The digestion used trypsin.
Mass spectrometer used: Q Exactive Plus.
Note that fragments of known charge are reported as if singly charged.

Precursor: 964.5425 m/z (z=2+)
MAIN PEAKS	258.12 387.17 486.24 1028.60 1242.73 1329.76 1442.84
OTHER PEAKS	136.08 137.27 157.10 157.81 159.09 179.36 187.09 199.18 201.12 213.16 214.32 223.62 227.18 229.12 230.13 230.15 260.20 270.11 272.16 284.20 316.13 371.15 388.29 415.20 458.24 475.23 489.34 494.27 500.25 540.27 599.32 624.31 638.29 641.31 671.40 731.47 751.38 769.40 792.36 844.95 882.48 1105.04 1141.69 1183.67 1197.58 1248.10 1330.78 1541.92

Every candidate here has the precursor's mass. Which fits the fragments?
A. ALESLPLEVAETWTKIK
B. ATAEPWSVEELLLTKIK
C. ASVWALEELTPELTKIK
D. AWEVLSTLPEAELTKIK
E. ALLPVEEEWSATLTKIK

Option: D; peptide: AWEVLSTLPEAELTKIK.

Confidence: 0.99
Fragment matches: y2 (260.20) | y3 (388.29) | y4 (489.34) | y6 (731.47) | y9 (1028.60) | y10 (1141.69) | y11 (1242.73) | y12 (1329.76) | y13 (1442.84) | y14 (1541.92) | b2 (258.12) | b3 (387.17) | b4 (486.24) | b5 (599.32) | a2 (230.13) | internal-LS (201.12) | internal-VL (213.16) | internal-EV (229.12) | internal-TK (230.15) | internal-WE (316.13) | internal-WEV (415.20) | internal-PEAELT (641.31) | imm(W) (159.09)